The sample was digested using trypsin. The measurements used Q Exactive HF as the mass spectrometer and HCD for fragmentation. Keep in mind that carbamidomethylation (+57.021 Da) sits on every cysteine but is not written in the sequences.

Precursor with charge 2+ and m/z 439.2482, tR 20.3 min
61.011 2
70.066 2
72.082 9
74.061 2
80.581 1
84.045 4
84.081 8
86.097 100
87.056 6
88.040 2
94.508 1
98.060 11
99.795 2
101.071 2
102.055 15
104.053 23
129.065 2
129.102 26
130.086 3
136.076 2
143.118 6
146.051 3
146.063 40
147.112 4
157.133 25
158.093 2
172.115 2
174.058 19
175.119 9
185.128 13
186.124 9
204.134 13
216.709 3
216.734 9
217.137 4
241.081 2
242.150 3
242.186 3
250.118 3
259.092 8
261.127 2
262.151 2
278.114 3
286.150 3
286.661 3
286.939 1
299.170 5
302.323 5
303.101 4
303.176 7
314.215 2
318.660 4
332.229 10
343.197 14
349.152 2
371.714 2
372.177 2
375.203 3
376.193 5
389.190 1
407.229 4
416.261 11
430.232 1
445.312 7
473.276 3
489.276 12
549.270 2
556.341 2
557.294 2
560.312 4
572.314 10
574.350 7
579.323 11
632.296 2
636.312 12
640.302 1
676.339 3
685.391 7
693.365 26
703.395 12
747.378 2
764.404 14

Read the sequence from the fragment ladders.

The precursor is at m/z 439.2482, its charge is 2+, and its neutral mass is 876.482 Da.

y ions: C-terminus first, starting mass water plus a proton (19.018):
y1 175.119: +156.101 = R
y2 303.176: +128.057 = Q
y3 416.261: +113.085 = L/I
y4 579.323: +163.062 = Y
y5 693.365: +114.042 = N
y6 764.404: +71.039 = A
Remaining mass between the last y ion and MH+: 113.09 = L/I

The b ions, taken from the N-terminus, build up from a proton (1.007):
b2 185.128: +184.121 = a gap that could be A + L/I
b3 299.170: +114.042 = N

It matches LANYIQR, which is 876.482 Da by calculation. The mass differences alone cannot distinguish L from I.

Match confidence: very strong
Peak labels: {"y1+": 175.12, "y2+": 303.18, "y3+": 416.26, "y4+": 579.32, "y5+": 693.37, "y6+": 764.40, "b2+": 185.13, "b3+": 299.17, "y1-NH3+": 158.09, "y2-NH3+": 286.15, "y5-NH3+": 676.34, "y6-NH3+": 747.38, "a2+": 157.13, "internal ANY": 349.15, "immonium Q-NH3": 84.05, "immonium L/I": 86.10, "immonium N": 87.06, "immonium Q": 101.07, "immonium Y": 136.08}
Probable co-eluting peptide: AGIM[+15.9949]LNSR (2+, m/z 439.23): b2+ 129.07, b3+ 242.15, y2+ 262.15, y3+ 376.19, y4+ 489.28, y5+ 636.31